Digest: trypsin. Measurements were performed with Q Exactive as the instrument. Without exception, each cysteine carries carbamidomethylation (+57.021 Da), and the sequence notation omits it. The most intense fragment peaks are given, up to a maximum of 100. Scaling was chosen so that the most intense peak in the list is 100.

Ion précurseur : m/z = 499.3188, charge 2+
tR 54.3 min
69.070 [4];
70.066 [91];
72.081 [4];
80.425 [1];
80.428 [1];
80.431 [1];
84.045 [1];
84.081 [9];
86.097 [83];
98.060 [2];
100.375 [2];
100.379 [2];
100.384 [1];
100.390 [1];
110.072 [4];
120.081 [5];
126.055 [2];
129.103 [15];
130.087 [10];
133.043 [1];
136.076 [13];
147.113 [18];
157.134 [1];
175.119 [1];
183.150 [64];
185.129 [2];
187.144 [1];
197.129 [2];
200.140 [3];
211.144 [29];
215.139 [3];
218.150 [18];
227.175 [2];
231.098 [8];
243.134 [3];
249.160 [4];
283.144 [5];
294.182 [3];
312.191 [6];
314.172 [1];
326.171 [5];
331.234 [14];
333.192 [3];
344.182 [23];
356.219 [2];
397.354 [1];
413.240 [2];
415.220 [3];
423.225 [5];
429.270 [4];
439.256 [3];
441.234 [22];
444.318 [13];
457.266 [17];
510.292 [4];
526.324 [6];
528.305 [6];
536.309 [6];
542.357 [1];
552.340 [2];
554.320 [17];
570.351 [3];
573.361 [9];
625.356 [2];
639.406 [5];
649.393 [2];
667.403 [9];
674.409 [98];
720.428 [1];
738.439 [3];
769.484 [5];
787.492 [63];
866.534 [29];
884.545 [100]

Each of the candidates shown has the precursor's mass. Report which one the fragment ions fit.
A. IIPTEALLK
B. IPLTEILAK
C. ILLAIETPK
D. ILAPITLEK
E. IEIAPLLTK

Best fit: B

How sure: 0.99
Matched peaks: y1 at 147.113, y2 at 218.150, y3 at 331.234, y4 at 444.318, y5 at 573.361, y6 at 674.409, y7 at 787.492, y8 at 884.545, b2 at 211.144, b5 at 554.320, b6 at 667.403, y1-H2O at 129.103, y1-NH3 at 130.087, y2-H2O at 200.140, y7-H2O at 769.484, y8-H2O at 866.534, b5-H2O at 536.309, b6-H2O at 649.393, a2 at 183.150, a5 at 526.324, a6 at 639.406, int(LA-CO) at 157.134, int(LA) at 185.129, int(LT-CO) at 187.144, int(LT-H2O) at 197.129, int(LT) at 215.139, int(IL) at 227.175, int(TE) at 231.098, int(EI) at 243.134, int(PLT-H2O) at 294.182, int(PLT) at 312.191, int(LTE-H2O) at 326.171, int(LTE) at 344.182, int(EIL) at 356.219, int(PLTE) at 441.234, int(LTEI) at 457.266, immonium P at 70.066, immonium E-H2O at 84.045, immonium K-NH3 at 84.081, immonium L/I at 86.097